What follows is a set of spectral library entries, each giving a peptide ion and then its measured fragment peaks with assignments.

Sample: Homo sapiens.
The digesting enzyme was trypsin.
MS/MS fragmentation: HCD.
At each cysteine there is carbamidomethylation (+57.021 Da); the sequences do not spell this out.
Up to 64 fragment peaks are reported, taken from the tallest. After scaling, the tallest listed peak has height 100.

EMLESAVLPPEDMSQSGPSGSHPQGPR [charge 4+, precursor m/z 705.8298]
225.160 ... 4
233.166 ... 5
243.134 ... 11 <int. LE>
258.145 ... 5 <int. SAV>
261.091 ... 4 <b2>
270.183 ... 4
324.156 ... 4 <int. PPE>
329.194 ... 4 <y3>
342.128 ... 4 <int. PED>
356.163 ... 4 <b3-H2O>
429.751 ... 55
439.183 ... 20 <int. PPED>
479.283 ... 4
499.282 ... 6
510.257 ... 20 <y10^2+>
532.615 ... 3
538.765 ... 15 <y11^2+>
539.277 ... 4
550.275 ... 4
554.306 ... 53 <y5>
582.284 ... 20 <y12^2+>
611.939 ... 4
613.305 ... 4
617.610 ... 6 <y18^3+>
625.274 ... 5
631.307 ... 11
637.799 ... 4 <y13-NH3^2+>
638.290 ... 5
643.955 ... 14
649.960 ... 100 <y19^3+>
651.286 ... 7
661.286 ... 12 <b6>
674.289 ... 4
689.827 ... 9 <y14^2+>
691.363 ... 6 <y6>
697.797 ... 4
741.346 ... 4
742.348 ... 11 <b7-H2O>
760.357 ... 12 <b7>
775.339 ... 4
785.320 ... 5
812.880 ... 4
813.374 ... 9
835.416 ... 11 <y8>
858.497 ... 52
869.407 ... 4
873.436 ... 4 <b8>
881.402 ... 4
917.410 ... 4
922.459 ... 5 <y9>
925.917 ... 23 <y18^2+>
926.417 ... 28 <y18^2+ isotope>
965.414 ... 4
965.930 ... 5 <y19-NH3^2+>
974.436 ... 37 <y19^2+>
975.422 ... 17
997.543 ... 18
1019.506 ... 12 <y10>
1076.528 ... 11 <y11>
1096.507 ... 4
1127.664 ... 16
1164.561 ... 5
1689.607 ... 4
1911.530 ... 3
Match confidence: 99%